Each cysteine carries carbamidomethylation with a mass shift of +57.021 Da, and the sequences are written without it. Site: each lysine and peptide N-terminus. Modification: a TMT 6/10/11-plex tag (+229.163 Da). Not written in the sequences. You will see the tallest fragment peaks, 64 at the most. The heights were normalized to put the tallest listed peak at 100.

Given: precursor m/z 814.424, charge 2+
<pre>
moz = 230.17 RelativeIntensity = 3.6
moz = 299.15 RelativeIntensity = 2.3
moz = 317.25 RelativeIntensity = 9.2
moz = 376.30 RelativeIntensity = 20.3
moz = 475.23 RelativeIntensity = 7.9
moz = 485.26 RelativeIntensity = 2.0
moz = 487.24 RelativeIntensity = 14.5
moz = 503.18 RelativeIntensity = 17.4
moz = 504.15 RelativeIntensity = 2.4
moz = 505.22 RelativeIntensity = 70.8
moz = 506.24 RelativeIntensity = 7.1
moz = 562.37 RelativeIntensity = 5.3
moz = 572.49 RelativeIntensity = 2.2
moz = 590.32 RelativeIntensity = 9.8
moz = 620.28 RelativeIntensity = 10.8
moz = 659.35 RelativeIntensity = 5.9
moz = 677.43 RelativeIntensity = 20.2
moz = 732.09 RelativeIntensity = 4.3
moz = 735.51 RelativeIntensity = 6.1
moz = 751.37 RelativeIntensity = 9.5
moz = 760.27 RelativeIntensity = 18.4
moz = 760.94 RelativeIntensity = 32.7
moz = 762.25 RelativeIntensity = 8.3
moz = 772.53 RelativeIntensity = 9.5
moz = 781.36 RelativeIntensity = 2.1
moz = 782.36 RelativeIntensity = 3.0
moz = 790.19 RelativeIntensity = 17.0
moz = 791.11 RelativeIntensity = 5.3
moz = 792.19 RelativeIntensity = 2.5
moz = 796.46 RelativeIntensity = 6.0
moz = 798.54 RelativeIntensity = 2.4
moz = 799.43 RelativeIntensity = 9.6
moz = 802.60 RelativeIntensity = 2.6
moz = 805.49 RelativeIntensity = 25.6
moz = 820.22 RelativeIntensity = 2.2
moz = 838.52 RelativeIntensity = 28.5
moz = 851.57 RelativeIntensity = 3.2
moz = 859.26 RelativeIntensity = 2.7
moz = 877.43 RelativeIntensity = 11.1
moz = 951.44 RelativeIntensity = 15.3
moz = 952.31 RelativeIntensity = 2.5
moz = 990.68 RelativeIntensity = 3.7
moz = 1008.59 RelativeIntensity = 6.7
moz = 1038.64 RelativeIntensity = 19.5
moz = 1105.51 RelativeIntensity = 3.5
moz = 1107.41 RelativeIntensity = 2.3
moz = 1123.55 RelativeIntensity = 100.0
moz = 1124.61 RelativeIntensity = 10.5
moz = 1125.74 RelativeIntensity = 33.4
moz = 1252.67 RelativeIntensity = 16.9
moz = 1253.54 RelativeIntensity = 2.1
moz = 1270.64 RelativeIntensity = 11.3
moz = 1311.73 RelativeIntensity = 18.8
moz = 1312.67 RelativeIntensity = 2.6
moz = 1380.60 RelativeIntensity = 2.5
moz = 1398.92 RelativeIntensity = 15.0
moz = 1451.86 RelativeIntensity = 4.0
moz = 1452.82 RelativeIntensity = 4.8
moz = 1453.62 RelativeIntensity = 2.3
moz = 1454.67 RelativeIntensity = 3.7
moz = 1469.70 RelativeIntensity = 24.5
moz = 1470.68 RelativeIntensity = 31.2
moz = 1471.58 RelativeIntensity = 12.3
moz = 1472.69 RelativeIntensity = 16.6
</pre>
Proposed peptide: SWSSLSMDEK (prob. 99%)
Elemental formula: C65[13C]8H116N14[15N]2O23S | Monoisotopic mass: 1626.8329 Da | Explained intensity: 66% | Backbone bonds with an ion: 9 of 9 | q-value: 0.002 | From protein: Cytochrome c oxidase subunit 4 isoform 1, mitochondrial (COX4I1, P13073) | Residues: 69-78 | Protein's organism: Homo sapiens | Measured neutral mass: 1626.833 Da | Termini: one end was not made by the enzyme
Fragment ions:
<pre>
moz = 230.17 RelativeIntensity = 3.6 ann = none
moz = 299.15 RelativeIntensity = 2.3 ann = none
moz = 317.25 RelativeIntensity = 9.2 ann = b1
moz = 376.30 RelativeIntensity = 20.3 ann = y1
moz = 475.23 RelativeIntensity = 7.9 ann = a2
moz = 485.26 RelativeIntensity = 2.0 ann = b2-18
moz = 487.24 RelativeIntensity = 14.5 ann = y2-18
moz = 503.18 RelativeIntensity = 17.4 ann = b2
moz = 504.15 RelativeIntensity = 2.4 ann = b2+i
moz = 505.22 RelativeIntensity = 70.8 ann = y2
moz = 506.24 RelativeIntensity = 7.1 ann = y2+i
moz = 562.37 RelativeIntensity = 5.3 ann = a3
moz = 572.49 RelativeIntensity = 2.2 ann = b3-18
moz = 590.32 RelativeIntensity = 9.8 ann = b3
moz = 620.28 RelativeIntensity = 10.8 ann = y3
moz = 659.35 RelativeIntensity = 5.9 ann = b4-18
moz = 677.43 RelativeIntensity = 20.2 ann = b4
moz = 732.09 RelativeIntensity = 4.3 ann = none
moz = 735.51 RelativeIntensity = 6.1 ann = none
moz = 751.37 RelativeIntensity = 9.5 ann = y4
moz = 760.27 RelativeIntensity = 18.4 ann = none
moz = 760.94 RelativeIntensity = 32.7 ann = none
moz = 762.25 RelativeIntensity = 8.3 ann = none
moz = 772.53 RelativeIntensity = 9.5 ann = b5-18
moz = 781.36 RelativeIntensity = 2.1 ann = none
moz = 782.36 RelativeIntensity = 3.0 ann = none
moz = 790.19 RelativeIntensity = 17.0 ann = none
moz = 791.11 RelativeIntensity = 5.3 ann = none
moz = 792.19 RelativeIntensity = 2.5 ann = none
moz = 796.46 RelativeIntensity = 6.0 ann = none
moz = 798.54 RelativeIntensity = 2.4 ann = none
moz = 799.43 RelativeIntensity = 9.6 ann = none
moz = 802.60 RelativeIntensity = 2.6 ann = none
moz = 805.49 RelativeIntensity = 25.6 ann = prec-18(2+)
moz = 820.22 RelativeIntensity = 2.2 ann = none
moz = 838.52 RelativeIntensity = 28.5 ann = y5
moz = 851.57 RelativeIntensity = 3.2 ann = none
moz = 859.26 RelativeIntensity = 2.7 ann = none
moz = 877.43 RelativeIntensity = 11.1 ann = b6
moz = 951.44 RelativeIntensity = 15.3 ann = y6
moz = 952.31 RelativeIntensity = 2.5 ann = y6+i
moz = 990.68 RelativeIntensity = 3.7 ann = b7-18
moz = 1008.59 RelativeIntensity = 6.7 ann = b7
moz = 1038.64 RelativeIntensity = 19.5 ann = y7
moz = 1105.51 RelativeIntensity = 3.5 ann = b8-18
moz = 1107.41 RelativeIntensity = 2.3 ann = none
moz = 1123.55 RelativeIntensity = 100.0 ann = b8
moz = 1124.61 RelativeIntensity = 10.5 ann = b8+i
moz = 1125.74 RelativeIntensity = 33.4 ann = y8
moz = 1252.67 RelativeIntensity = 16.9 ann = b9
moz = 1253.54 RelativeIntensity = 2.1 ann = b9+i
moz = 1270.64 RelativeIntensity = 11.3 ann = none
moz = 1311.73 RelativeIntensity = 18.8 ann = y9
moz = 1312.67 RelativeIntensity = 2.6 ann = y9+i
moz = 1380.60 RelativeIntensity = 2.5 ann = none
moz = 1398.92 RelativeIntensity = 15.0 ann = none
moz = 1451.86 RelativeIntensity = 4.0 ann = none
moz = 1452.82 RelativeIntensity = 4.8 ann = none
moz = 1453.62 RelativeIntensity = 2.3 ann = none
moz = 1454.67 RelativeIntensity = 3.7 ann = none
moz = 1469.70 RelativeIntensity = 24.5 ann = none
moz = 1470.68 RelativeIntensity = 31.2 ann = none
moz = 1471.58 RelativeIntensity = 12.3 ann = none
moz = 1472.69 RelativeIntensity = 16.6 ann = none
</pre>

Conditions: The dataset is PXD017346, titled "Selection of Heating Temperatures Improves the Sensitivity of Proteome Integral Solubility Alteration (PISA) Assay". Biological source: Homo sapiens. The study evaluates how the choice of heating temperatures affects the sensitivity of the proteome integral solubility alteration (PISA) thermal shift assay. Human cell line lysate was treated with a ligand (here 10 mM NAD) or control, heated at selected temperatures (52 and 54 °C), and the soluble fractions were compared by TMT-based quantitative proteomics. The sample: material: cell line lysate. The proteins had been digested by trypsin. MS2 spectra: CID, acquired on Orbitrap Fusion. Fragment m/z values are accurate only to about 0.5.